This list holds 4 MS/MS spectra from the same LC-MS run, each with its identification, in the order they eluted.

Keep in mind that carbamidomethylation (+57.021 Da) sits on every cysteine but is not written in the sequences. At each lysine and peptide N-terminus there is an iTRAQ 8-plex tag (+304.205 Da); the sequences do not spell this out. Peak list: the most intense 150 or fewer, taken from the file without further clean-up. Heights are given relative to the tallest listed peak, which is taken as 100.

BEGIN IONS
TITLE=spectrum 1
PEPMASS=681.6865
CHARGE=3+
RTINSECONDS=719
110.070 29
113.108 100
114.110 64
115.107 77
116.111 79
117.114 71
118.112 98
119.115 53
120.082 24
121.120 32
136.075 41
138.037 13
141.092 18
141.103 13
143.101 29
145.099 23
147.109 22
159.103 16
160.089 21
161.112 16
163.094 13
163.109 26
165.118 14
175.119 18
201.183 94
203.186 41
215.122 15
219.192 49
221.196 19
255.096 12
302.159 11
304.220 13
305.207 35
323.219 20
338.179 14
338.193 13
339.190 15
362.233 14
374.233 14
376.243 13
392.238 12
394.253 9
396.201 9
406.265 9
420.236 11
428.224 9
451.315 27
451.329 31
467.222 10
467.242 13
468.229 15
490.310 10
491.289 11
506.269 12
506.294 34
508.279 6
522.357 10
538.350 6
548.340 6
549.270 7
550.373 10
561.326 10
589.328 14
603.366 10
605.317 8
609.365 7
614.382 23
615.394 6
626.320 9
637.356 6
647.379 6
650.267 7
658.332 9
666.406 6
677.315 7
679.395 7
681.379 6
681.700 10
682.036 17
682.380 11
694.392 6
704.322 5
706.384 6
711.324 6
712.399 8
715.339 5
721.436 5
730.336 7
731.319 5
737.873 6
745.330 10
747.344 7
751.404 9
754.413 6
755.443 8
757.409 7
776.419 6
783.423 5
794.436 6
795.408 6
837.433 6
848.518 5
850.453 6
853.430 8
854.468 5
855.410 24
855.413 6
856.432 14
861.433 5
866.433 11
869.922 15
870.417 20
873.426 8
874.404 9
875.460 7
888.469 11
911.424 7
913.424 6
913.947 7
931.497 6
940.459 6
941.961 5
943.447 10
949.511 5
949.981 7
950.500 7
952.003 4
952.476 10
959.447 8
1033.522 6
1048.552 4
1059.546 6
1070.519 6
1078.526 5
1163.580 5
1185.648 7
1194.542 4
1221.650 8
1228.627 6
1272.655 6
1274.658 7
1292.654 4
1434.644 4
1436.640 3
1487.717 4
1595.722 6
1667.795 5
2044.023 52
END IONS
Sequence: ANFNDKYDEYR 90%
Modifications: only the fixed ones
Chemical formula: C77[13C]14H135N23[15N]2O28
Theoretical neutral mass: 2042.0319 Da
Error: +2.8 ppm
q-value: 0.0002
Peak labels: 113.11 = reporter, 114.11 = reporter, 115.11 = reporter, 116.11 = reporter, 117.11 = reporter, 118.11 = reporter, 119.12 = reporter, 121.12 = reporter, 136.08 = Imm-Y, 175.12 = y1, 338.18 = y2, 376.24 = b1, 467.22 = y3, 609.37 = a3, 637.36 = b3, 745.33 = y5, 751.40 = b4, 853.43 = b9^2+, 866.43 = b5, 1292.65 = y7, 1667.80 = y10

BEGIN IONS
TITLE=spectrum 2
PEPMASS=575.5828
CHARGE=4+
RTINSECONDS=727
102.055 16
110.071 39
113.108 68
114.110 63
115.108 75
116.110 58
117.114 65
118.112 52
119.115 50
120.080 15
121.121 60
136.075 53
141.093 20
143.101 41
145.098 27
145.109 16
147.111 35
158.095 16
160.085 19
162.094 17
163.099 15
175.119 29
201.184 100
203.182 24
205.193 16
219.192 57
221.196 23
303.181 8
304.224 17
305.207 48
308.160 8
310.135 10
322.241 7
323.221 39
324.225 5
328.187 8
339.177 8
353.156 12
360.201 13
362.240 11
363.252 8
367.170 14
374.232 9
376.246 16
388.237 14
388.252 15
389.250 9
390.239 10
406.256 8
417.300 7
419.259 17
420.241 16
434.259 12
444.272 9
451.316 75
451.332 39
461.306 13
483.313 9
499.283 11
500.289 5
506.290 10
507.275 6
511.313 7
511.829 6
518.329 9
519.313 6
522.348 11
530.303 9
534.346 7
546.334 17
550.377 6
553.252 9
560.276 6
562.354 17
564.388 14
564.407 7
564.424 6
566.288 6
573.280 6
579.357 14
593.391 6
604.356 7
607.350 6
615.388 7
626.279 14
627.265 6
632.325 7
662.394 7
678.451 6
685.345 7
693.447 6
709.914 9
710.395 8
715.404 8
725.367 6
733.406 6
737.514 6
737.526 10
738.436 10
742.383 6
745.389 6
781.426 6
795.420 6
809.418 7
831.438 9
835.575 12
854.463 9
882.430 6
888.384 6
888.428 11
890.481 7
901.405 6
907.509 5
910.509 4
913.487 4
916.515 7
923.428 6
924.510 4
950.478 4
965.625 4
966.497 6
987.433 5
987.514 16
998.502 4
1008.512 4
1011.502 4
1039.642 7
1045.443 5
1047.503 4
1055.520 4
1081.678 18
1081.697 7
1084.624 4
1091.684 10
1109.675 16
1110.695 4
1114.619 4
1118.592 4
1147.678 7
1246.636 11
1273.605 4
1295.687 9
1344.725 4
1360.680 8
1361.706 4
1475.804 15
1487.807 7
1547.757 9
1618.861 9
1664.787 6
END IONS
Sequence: KVEGSPPDGMELK 90%
Modifications: only the fixed ones
Chemical formula: C80[13C]21H171N24[15N]3O30S
Theoretical neutral mass: 2298.3021 Da
Error: -0.0 ppm
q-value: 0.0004
Peak labels: 102.06 = Imm-E, 113.11 = reporter, 114.11 = reporter, 115.11 = reporter, 116.11 = reporter, 117.11 = reporter, 118.11 = reporter, 119.12 = reporter, 121.12 = reporter, 451.32 = y1, 483.31 = b3^2+, 511.83 = b4^2+, 546.33 = b5-H2O^2+, 564.41 = y2, 693.45 = y3, 709.91 = b8^2+, 737.53 = b1, 795.42 = b10-NH3^2+, 965.63 = b3, 1081.68 = a5, 1091.68 = b5-H2O, 1109.68 = b5, 1475.80 = b9

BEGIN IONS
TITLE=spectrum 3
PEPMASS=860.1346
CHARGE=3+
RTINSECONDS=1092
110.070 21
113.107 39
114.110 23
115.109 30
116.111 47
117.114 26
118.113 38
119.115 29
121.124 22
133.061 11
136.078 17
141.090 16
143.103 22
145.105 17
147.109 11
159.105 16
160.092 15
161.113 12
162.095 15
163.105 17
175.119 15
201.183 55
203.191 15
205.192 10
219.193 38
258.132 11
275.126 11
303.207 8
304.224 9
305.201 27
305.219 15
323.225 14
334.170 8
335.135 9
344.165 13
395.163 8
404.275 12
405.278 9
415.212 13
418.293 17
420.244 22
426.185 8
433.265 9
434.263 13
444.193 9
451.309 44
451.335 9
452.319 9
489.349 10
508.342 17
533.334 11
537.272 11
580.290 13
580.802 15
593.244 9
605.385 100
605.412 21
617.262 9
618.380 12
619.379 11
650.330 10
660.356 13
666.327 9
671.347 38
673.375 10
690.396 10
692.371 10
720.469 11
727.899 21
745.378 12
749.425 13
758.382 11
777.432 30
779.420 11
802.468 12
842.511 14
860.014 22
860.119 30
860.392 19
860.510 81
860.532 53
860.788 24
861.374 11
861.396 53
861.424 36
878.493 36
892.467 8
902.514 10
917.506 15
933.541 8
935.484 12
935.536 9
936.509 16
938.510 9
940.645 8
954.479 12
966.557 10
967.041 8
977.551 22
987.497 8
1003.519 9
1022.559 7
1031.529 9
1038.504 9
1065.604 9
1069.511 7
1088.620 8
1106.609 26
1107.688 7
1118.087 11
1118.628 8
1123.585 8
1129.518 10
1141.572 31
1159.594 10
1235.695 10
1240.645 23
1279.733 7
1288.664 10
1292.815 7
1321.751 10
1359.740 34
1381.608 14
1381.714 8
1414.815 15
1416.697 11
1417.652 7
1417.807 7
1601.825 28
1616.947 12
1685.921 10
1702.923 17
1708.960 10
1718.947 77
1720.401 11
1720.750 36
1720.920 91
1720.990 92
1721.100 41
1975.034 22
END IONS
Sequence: VVDTSEHSVTIEVTGDPGK 99%
Modifications: only the fixed ones
Chemical formula: C97[13C]14H184N28[15N]2O39
Theoretical neutral mass: 2577.3747 Da
Error: +2.8 ppm
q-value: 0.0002
Peak labels: 110.07 = Imm-H, 113.11 = reporter, 114.11 = reporter, 115.11 = reporter, 116.11 = reporter, 117.11 = reporter, 118.11 = reporter, 119.12 = reporter, 404.28 = b1, 451.31 = y1, 508.34 = y2, 580.29 = b8^2+, 605.39 = y3, 618.38 = b3, 671.35 = b10-H2O^2+, 727.90 = b11-H2O^2+, 777.43 = y5, 860.12 = precursor^3+, 878.49 = y6, 892.47 = b14-H2O^2+, 917.51 = b6-H2O, 935.48 = b6, 977.55 = y7, 987.50 = b16^2+, 1038.50 = y17^2+, 1106.61 = y8, 1141.57 = b8-H2O, 1159.59 = b8, 1240.65 = b9-H2O, 1601.83 = b12

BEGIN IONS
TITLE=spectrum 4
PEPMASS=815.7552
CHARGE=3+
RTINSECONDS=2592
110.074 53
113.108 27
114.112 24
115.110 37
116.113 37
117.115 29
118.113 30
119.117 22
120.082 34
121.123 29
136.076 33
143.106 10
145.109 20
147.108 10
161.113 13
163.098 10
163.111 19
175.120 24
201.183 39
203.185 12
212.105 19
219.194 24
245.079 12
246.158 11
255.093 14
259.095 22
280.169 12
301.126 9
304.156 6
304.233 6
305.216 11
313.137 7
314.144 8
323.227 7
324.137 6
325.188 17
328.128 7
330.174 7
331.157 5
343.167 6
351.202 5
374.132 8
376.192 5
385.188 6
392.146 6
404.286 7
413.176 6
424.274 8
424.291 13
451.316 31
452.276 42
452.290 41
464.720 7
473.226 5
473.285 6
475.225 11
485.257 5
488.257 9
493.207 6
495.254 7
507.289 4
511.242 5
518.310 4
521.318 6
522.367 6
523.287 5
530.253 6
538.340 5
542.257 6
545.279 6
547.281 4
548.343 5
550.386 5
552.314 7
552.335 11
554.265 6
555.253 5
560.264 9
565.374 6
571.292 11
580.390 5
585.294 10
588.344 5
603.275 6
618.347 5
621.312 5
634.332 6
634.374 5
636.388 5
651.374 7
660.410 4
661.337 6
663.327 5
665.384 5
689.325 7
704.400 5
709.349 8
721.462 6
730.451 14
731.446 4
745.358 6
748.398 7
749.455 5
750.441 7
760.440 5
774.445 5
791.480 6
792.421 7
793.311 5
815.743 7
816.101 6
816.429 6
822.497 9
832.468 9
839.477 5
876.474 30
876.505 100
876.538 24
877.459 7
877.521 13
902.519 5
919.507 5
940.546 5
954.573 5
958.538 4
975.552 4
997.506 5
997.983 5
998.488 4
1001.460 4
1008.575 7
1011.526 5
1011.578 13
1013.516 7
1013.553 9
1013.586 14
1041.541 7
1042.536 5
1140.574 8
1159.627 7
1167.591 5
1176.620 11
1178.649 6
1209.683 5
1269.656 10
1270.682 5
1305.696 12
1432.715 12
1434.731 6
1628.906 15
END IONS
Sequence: FPSLFDEEYHPNIYTIR 90%
Modifications: only the fixed ones
Chemical formula: C108[13C]7H165N26[15N]O32
Theoretical neutral mass: 2444.2319 Da
Error: +4.8 ppm
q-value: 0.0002
Peak labels: 110.07 = Imm-H, 113.11 = reporter, 114.11 = reporter, 115.11 = reporter, 116.11 = reporter, 117.12 = reporter, 118.11 = reporter, 119.12 = reporter, 121.12 = reporter, 136.08 = Imm-Y, 175.12 = y1, 325.19 = internal-PNI, 392.15 = internal-FDE, 424.29 = a1, 452.28 = b1, 507.29 = y8^2+, 552.31 = y4, 618.35 = b3-H2O, 709.35 = y11-NH3^2+, 749.46 = b4, 876.51 = y7, 997.51 = y16^2+, 1013.55 = y8, 1140.57 = b7, 1176.62 = y9, 1269.66 = b8, 1432.72 = b9, 1434.73 = y11

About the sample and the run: Taxonomy: Arachis hypogaea. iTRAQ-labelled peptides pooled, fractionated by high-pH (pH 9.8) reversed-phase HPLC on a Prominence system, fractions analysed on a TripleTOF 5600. Cleaved with trypsin. MS instrument: TripleTOF 5600.